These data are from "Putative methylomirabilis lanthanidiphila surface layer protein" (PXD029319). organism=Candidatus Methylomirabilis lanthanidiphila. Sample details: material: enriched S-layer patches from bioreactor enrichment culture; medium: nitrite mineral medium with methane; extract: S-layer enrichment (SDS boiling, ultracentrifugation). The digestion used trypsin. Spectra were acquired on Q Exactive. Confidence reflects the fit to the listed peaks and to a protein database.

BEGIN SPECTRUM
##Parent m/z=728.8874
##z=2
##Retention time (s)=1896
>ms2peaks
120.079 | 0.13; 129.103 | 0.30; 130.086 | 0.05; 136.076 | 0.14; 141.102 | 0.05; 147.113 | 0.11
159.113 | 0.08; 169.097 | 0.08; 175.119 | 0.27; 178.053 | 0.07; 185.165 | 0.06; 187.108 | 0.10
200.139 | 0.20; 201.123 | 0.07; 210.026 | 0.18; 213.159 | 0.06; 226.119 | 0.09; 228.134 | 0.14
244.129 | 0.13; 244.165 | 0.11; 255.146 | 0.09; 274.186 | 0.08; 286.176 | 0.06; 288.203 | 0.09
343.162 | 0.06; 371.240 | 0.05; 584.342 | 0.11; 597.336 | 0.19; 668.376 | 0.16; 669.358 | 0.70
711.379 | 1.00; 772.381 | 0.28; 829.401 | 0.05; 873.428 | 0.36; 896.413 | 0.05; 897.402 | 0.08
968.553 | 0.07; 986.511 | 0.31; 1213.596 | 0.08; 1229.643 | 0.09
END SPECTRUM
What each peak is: 175.119: y1, 288.203: y2, 772.381: y6, 873.428: y7, 986.511: y8, 1229.643: y10, 228.134: b2, 343.162: b3, 584.342: b5, 200.139: a2
Match: NLDKITPEEELR 0.99
Molecular formula: C62H105N17O23
Calculated mass: 1455.7569 Da
Error: +2.3 ppm
Bonds covered: 7 of 11
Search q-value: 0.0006
Protein's organism: Candidatus Methylomirabilis
Measured neutral mass: 1455.760 Da
Order taken from the database: N1-L2, P7-E10